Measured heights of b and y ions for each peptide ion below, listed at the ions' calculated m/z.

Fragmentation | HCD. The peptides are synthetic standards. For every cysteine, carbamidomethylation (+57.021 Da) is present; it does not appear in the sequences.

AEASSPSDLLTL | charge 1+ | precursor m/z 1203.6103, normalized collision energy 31
201.087=30.0 b2
272.124=47.0 b3
446.188=45.0 b5
745.300=37.0 b8
758.429=93.0 y7
858.384=100.0 b9
971.468=38.0 b10

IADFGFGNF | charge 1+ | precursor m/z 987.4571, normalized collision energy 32
185.128=17.9 b2
280.129=23.2 y2
300.155=100.0 b3
337.151=25.3 y3
447.224=10.5 b4
484.219=12.6 y4
504.245=36.8 b5
541.241=22.1 y5
651.314=16.8 b6
688.309=13.7 y6
708.335=11.6 b7

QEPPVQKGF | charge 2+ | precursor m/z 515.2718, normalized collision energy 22
166.086=2.3 y1
223.108=2.3 y2
258.108=36.4 b2
351.203=5.7 y3
355.161=1.1 b3
386.721=100.0 y7²⁺
432.732=1.1 b8²⁺
479.261=8.0 y4
578.330=2.3 y5
675.382=12.5 y6
679.341=2.3 b6
772.435=73.9 y7

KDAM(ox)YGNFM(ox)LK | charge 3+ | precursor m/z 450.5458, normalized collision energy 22
147.113=10.0 y1
231.604=17.0 b4²⁺
244.129=3.0 b2
260.197=10.0 y2
277.654=9.0 y4²⁺
313.136=11.0 b5²⁺
315.166=16.0 b3
334.675=6.0 y5²⁺
341.647=30.0 b6²⁺
363.186=4.0 y6²⁺
398.668=4.0 b7²⁺
407.232=16.0 y3
444.718=10.0 y7²⁺
462.202=100.0 b4
472.203=5.0 b8²⁺
554.301=51.0 y4
625.265=25.0 b5
668.344=78.0 y5
682.286=13.0 b6
725.365=34.0 y6
796.329=9.0 b7
888.428=11.0 y7
943.398=2.0 b8

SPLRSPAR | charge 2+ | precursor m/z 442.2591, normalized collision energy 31
175.119=100.0 y1
185.092=24.0 b2
293.675=11.0 y5²⁺
298.176=4.0 b3
343.209=17.0 y3
350.217=12.0 y6²⁺
355.203=3.0 b7²⁺
398.743=13.0 y7²⁺
430.241=50.0 y4
454.277=17.0 b4
541.309=10.0 b5
586.342=3.0 y5
699.426=3.0 y6
709.399=66.0 b7

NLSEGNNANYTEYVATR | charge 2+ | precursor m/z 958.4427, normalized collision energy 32
175.119=29.0 y1
228.134=92.0 b2
276.167=26.0 y2
315.166=18.0 b3
347.204=98.0 y3
444.209=2.0 b4
446.272=41.0 y4
501.230=4.0 b5
609.336=63.0 y5
615.273=6.0 b6
729.316=4.0 b7
738.378=33.0 y6
800.353=6.0 b8
839.426=93.0 y7
914.396=2.0 b9
1002.489=69.0 y8
1116.532=100.0 y9
1187.569=67.0 y10
1301.612=44.0 y11
1415.655=21.0 y12
1472.676=62.0 y13
1601.719=21.0 y14
1688.751=29.0 y15

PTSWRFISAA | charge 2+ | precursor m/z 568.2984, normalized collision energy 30
161.092=92.0 y2
199.108=56.0 b2
248.124=63.0 y3
286.140=10.0 b3
314.664=4.0 b5²⁺
361.208=50.0 y4
388.198=22.0 b6²⁺
444.740=23.0 b7²⁺
488.256=30.0 b8²⁺
508.277=96.0 y5
523.775=14.0 b9²⁺
628.320=7.0 b5
664.378=100.0 y6
775.389=13.0 b6
850.457=47.0 y7
888.473=26.0 b7
937.489=100.0 y8
975.505=18.0 b8
1038.537=75.0 y9
1046.542=6.0 b9

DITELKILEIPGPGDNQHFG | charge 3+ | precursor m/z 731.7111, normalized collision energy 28
223.108=3.0 y2
229.118=4.0 b2
330.166=1.0 b3
360.167=1.0 y3
436.188=17.0 y8²⁺
459.209=4.0 b4
464.699=3.0 y9²⁺
513.225=100.0 y10²⁺
528.303=3.0 b9²⁺
569.767=4.0 y11²⁺
572.293=4.0 b5
602.268=4.0 y5
700.388=2.0 b6
774.317=2.0 y7
813.472=5.0 b7
871.369=8.0 y8
926.556=4.0 b8
928.391=9.0 y9
983.007=3.0 y18²⁺
1025.443=32.0 y10
1055.598=20.0 b9
1168.682=12.0 b10